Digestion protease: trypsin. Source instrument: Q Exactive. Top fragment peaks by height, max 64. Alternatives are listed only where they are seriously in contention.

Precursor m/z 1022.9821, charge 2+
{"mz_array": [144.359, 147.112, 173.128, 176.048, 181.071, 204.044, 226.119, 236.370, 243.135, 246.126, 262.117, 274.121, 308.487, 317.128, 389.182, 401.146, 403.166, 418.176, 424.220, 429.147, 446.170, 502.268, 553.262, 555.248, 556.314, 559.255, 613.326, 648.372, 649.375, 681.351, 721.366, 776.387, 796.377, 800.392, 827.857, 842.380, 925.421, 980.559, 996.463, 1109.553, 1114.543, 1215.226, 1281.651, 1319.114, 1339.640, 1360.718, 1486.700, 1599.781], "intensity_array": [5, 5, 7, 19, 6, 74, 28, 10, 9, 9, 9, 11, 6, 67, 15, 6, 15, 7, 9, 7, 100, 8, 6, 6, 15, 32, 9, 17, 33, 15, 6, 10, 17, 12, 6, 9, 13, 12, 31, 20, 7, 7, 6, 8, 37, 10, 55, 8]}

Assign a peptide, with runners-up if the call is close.
1. [+43.0058]-C[+57.0215]LELFTELAEDKENYK (fairly high, 90%)

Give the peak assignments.
147.112 [y1+], 176.048 [a1+], 204.044 [b1+], 243.135 [int(LE)], 317.128 [b2+], 418.176 [a3+], 424.220 [y3+], 446.170 [b3+], 553.262 [y4+], 559.255 [b4+], 681.351 [y5+], 796.377 [y6+], 800.392 [y13++], 925.421 [y7+], 996.463 [y8+], 1109.553 [y9+], 1339.640 [y11+], 1486.700 [y12+], 1599.781 [y13+]

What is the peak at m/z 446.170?
The m/z 446.170 peak is b3+, meaning the first 3 residues (CLE), charge 1+.